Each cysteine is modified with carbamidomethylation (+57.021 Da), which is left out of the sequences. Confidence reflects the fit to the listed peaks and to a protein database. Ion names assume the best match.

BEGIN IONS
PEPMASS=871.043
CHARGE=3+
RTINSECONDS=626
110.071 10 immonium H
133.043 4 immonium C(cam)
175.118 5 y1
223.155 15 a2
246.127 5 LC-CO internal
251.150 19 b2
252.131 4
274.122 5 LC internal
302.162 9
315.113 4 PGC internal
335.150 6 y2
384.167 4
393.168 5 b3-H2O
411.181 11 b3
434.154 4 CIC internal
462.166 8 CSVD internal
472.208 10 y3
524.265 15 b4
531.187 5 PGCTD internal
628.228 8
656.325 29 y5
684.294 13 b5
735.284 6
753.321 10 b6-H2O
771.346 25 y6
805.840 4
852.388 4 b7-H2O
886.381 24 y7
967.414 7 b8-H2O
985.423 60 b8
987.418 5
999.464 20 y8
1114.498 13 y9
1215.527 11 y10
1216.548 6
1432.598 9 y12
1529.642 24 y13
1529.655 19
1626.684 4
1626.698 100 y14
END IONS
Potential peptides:
#1 HLCICSVDPPGCTDIDDALHCR	99%
Modified residues: only the fixed ones
Chemical formula: C105H167N33O37S4
Monoisotopic mass: 2610.1083 Da
Cleavages seen: 16 of 21
Neutral mass: 2610.107 Da
Order not shown by the fragments: H1-L2, S6-D8, G11-C12, A18-L19

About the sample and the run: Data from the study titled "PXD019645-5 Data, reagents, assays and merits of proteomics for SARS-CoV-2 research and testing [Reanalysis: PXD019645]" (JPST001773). Deep-scale proteomes of cell line models used in SARS-CoV-2 research (Calu-3, Caco-2, ACE2-transfected A549, Vero E6) and proteome changes upon viral infection of Vero E6 cells, reanalysed here. The sample was digested using trypsin. Acquisition instrument: Orbitrap Fusion Lumos.